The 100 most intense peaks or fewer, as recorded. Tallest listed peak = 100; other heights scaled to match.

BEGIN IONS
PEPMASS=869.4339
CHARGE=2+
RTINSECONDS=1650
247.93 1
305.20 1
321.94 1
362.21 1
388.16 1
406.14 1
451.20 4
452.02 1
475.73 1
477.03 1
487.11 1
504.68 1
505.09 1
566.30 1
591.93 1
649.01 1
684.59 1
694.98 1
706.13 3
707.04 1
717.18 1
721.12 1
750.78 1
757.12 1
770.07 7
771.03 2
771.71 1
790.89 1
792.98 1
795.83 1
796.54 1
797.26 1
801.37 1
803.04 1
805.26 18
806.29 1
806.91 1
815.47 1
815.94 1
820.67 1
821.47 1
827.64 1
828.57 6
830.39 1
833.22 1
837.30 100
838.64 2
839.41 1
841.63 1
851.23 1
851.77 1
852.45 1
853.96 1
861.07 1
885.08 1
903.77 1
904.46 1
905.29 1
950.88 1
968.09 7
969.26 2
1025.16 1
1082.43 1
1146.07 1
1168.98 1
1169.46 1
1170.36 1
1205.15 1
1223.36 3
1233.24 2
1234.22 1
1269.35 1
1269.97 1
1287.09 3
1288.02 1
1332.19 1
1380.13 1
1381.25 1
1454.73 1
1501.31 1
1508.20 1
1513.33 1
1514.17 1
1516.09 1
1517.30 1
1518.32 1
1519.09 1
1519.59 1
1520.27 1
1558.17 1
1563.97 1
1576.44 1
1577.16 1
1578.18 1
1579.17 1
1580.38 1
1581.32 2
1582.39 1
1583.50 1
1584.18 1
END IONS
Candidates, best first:
1. (tmtpro)-TVSNM(ox)DGM(ox)DK(tmtpro) [0.90]
Mods: a TMTpro tag on the N-terminus, oxidation on M5, oxidation on M8 and a TMTpro tag on K10; Elemental formula: C58[13C]14H122N14[15N]4O26S2; Calculated mass: 1736.8570 Da; Intensity explained: 15%; Bond coverage: 3 of 9; Measured neutral mass: 1736.853 Da
Explained peaks: 451.20: y1 | 452.02: y1 13C | 706.13: b4 | 707.04: b4 13C | 770.07: y4 | 771.03: y4 13C | 968.09: b6 | 969.26: b6 13C | 1287.09: b9 | 1288.02: b9 13C

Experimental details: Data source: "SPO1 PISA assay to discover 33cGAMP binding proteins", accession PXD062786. Source species: Bacillus phage SPO1. Sample details: material: phage-infected cell lysate; extract: soluble protein after heat treatment (PISA); multiplexed conditions: buffer control, 3′3′-cGAMP 200 µM, 3′3′-cGG 200 µM; heat gradient 48–58 °C. Proteolysis was carried out with trypsin. The mass spectrometer used was Orbitrap Eclipse, with CID as the fragmentation method. Fragments were measured at unit resolution, so match them within 0.5 m/z.